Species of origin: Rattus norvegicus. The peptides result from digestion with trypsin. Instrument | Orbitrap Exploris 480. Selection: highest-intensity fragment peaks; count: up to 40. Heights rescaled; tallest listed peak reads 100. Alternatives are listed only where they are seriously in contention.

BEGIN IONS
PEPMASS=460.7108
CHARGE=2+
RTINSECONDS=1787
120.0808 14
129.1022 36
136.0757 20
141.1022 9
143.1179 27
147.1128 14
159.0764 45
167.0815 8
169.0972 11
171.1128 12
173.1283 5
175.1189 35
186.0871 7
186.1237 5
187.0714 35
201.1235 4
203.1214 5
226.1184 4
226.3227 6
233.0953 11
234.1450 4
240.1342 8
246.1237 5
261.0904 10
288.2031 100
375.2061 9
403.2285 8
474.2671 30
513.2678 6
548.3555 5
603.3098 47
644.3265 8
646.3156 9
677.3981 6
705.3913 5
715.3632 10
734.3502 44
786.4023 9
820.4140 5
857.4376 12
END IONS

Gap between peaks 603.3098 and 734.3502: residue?
The gap is 131.0404, which matches methionine (M), residue mass 131.0405.

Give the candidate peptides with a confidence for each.
GEMEADIR
Reliability: 0.99
Alternatives: none

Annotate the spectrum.
a2 = 159.0764 | y1 = 175.1189 | b2 = 187.0714 | internal EM-CO = 233.0953 | internal EM = 261.0904 | y2 = 288.2031 | y3 = 403.2285 | y4 = 474.2671 | y5 = 603.3098 | y6 = 734.3502
Probable co-eluting peptide: AVGQPAAAAGHFQR (3+, m/z 460.91): b2 = 171.1128 | y5 = 644.3265 | y6 = 715.3632 | y7 = 786.4023 | y8 = 857.4376